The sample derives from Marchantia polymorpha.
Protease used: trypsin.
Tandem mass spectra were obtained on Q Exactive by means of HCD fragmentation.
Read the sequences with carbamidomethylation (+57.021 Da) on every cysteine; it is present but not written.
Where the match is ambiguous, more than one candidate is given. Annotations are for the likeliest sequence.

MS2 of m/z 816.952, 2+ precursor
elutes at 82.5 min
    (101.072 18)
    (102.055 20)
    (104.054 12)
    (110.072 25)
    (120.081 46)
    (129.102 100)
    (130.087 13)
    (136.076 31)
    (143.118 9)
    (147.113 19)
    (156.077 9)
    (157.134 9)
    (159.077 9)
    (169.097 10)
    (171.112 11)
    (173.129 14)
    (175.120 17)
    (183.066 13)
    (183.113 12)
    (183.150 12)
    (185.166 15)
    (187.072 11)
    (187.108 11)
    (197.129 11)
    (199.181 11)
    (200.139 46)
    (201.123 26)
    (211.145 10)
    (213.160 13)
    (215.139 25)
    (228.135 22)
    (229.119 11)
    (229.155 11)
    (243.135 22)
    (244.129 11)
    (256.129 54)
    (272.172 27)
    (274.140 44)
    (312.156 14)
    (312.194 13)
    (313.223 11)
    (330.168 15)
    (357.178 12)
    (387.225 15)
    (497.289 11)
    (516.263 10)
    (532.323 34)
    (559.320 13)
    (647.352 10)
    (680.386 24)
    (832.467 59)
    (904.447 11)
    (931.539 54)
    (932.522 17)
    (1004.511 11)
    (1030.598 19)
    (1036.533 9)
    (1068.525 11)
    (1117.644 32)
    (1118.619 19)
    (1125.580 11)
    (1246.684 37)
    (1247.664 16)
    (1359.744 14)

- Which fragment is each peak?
  - 175.12: y_1 +R
- 272.17: y_2 +P
- 532.32: y_4 +FL
- 647.35: y_5 +D
- 832.47: y_7 +GK
- 931.54: y_8 +V
- 1030.60: y_9 +V
- 1117.64: y_10 +S
- 559.32: y_10(2+)
- 1246.68: y_11 +E
- 1359.74: y_12 +L
- 680.39: y_12(2+)
- 274.14: b_3 +SSV
- 387.23: b_4 +L
- 516.26: b_5 +E
- 256.13: b_3-H2O
- 312.16: internal LES-H2O
- 330.17: internal LES
- 102.06: E immonium
- 120.08: F immonium

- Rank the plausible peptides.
    SSVLESVVGKDFLPR (near certain, 99%)

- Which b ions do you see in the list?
  b3, b4 and b5.

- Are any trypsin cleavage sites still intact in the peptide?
  Uncut after K10; total 1.

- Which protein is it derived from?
  Dynamin-related protein 1E (Mp_4g10080, A0AAF6B8B5), residues 48 to 62; it is shared, with other genes numbering 1.

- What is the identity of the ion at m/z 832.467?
  Ion y_7 is the peak at m/z 832.467: the last 7 residues (GKDFLPR), charge 1+.